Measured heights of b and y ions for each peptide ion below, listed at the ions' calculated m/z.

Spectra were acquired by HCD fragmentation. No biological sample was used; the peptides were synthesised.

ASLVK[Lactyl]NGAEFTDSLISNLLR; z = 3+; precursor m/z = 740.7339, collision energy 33
159.076[7%] [b2]  175.119[42%] [y1]  272.160[23%] [b3]  288.203[12%] [y2]  371.229[16%] [b4]
515.330[18%] [y4]  571.345[5%] [b5]  602.362[93%] [y5]  685.388[6%] [b6]  715.446[100%] [y6]
742.409[5%] [b7]  828.530[23%] [y7]  915.562[20%] [y8]  942.489[16%] [b9]  1030.589[34%] [y9]
1089.557[5%] [b10]  1131.637[15%] [y10]  1278.705[8%] [y11]

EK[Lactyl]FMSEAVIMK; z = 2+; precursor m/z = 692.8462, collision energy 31
147.113[41%] [y1]  278.153[35%] [y2]  330.166[53%] [b2]  391.237[22%] [y3]  477.234[25%] [b3]
490.306[18%] [y4]  561.343[9%] [y5]  608.275[4%] [b4]  628.325[2%] [y10^2]  690.385[19%] [y6]
777.417[54%] [y7]  824.349[7%] [b6]  895.387[1%] [b7]  908.458[100%] [y8]  1055.526[64%] [y9]

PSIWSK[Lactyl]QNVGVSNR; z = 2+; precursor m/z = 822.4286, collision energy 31
175.119[100%] [y1]  185.092[59%] [b2]  289.162[16%] [y2]  298.176[43%] [b3]  376.194[45%] [y3]
437.230[3%] [y8^2]  484.255[12%] [b4]  507.256[4%] [b8^2]  532.284[53%] [y5]  556.790[4%] [b9^2]
571.287[1%] [b5]  585.301[23%] [b10^2]  631.352[24%] [y6]  745.395[26%] [y7]  771.404[8%] [b6]
873.454[44%] [y8]  1013.505[5%] [b8]  1073.570[15%] [y9]  1112.573[2%] [b9]  1160.602[82%] [y10]
1169.595[4%] [b10]  1346.681[29%] [y11]  1546.797[4%] [y13]

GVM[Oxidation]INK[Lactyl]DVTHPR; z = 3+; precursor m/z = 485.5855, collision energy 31
136.589[1%] [y2^2]  157.097[72%] [b2]  175.119[100%] [y1]  205.119[4%] [y3^2]  255.643[12%] [y4^2]
272.172[69%] [y2]  304.133[34%] [b3]  305.177[5%] [y5^2]  362.690[4%] [y6^2]  409.231[42%] [y3]
462.749[28%] [y7^2]  510.278[34%] [y4]  519.770[36%] [y8^2]  531.260[3%] [b5]  576.312[22%] [y9^2]
592.292[2%] [b10^2]  609.347[19%] [y5]  649.830[27%] [y10^2]  724.374[49%] [y6]  731.376[6%] [b6]
846.403[1%] [b7]  924.490[20%] [y7]  1038.533[25%] [y8]  1151.617[1%] [y9]

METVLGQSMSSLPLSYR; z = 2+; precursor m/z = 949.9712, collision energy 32
175.119[22%] [y1]  261.090[17%] [b2]  362.138[14%] [b3]  461.206[38%] [b4]  635.351[39%] [y5]
748.435[5%] [y6]  835.467[6%] [y7]  922.499[9%] [y8]  1053.540[3%] [y9]  1064.475[2%] [b10]
1140.572[54%] [y10]  1325.652[100%] [y12]  1438.736[31%] [y13]  1537.804[3%] [y14]

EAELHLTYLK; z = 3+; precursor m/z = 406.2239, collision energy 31
147.113[100%] [y1]  201.087[2%] [b2]  260.197[39%] [y2]  262.658[7%] [y4^2]  347.182[7%] [b6^2]
387.729[83%] [y6^2]  423.260[30%] [y3]  444.271[59%] [y7^2]  508.792[15%] [y8^2]  524.308[20%] [y4]
544.311[20%] [y9^2]  637.392[60%] [y5]  693.357[1%] [b6]  774.451[18%] [y6]  887.535[5%] [y7]
957.468[1%] [b8]